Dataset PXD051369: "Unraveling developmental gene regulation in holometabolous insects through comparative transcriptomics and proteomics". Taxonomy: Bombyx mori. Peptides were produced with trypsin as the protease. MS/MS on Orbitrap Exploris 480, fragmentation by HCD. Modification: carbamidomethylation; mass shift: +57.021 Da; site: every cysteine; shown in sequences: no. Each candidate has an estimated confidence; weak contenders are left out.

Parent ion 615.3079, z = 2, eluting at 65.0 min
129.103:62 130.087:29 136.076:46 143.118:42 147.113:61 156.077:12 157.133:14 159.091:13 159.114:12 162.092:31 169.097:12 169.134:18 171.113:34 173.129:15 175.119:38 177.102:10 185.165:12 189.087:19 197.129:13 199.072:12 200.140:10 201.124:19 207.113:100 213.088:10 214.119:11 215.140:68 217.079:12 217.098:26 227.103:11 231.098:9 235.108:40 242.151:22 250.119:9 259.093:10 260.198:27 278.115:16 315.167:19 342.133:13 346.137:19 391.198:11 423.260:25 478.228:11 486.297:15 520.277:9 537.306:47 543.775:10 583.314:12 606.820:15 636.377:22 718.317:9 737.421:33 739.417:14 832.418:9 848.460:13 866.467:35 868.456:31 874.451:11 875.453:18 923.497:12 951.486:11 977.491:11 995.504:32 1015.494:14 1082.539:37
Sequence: FSEETVNYLK - 99%
Molecular formula: C56H84N12O19
Precursor error: +3.0 ppm
Source protein: Gamma-glutamyltransferase (100329145, A0A8R2G9W7)
Neutral mass: 1228.601 Da
Order not fixed by the main ion series: none
Annotation:
129.103 62 y1-H2O
130.087 29 y1-NH3
136.076 46 imm(Y)
143.118 42 unknown
147.113 61 y1
156.077 12 unknown
157.133 14 unknown
159.091 13 unknown
159.114 12 unknown
162.092 31 unknown
169.097 12 unknown
169.134 18 unknown
171.113 34 unknown
173.129 15 internal-TV-CO
175.119 38 unknown
177.102 10 unknown
185.165 12 unknown
189.087 19 unknown
197.129 13 unknown
199.072 12 unknown
200.140 10 unknown
201.124 19 internal-TV
207.113 100 a2
213.088 10 internal-ET-H2O
214.119 11 internal-VN
215.140 68 unknown
217.079 12 unknown
217.098 26 b2-H2O
227.103 11 unknown
231.098 9 internal-ET
235.108 40 b2
242.151 22 unknown
250.119 9 internal-NY-CO
259.093 10 internal-EE
260.198 27 y2
278.115 16 internal-NY
315.167 19 internal-TVN
342.133 13 unknown
346.137 19 b3-H2O
391.198 11 internal-NYL
423.260 25 y3
478.228 11 internal-TVNY
486.297 15 unknown
520.277 9 y4-NH3
537.306 47 y4
543.775 10 unknown
583.314 12 unknown
606.820 15 unknown
636.377 22 y5
718.317 9 unknown
737.421 33 y6
739.417 14 unknown
832.418 9 unknown
848.460 13 y7-H2O
866.467 35 y7
868.456 31 unknown
874.451 11 unknown
875.453 18 unknown
923.497 12 unknown
951.486 11 unknown
977.491 11 y8-H2O
995.504 32 y8
1015.494 14 unknown
1082.539 37 y9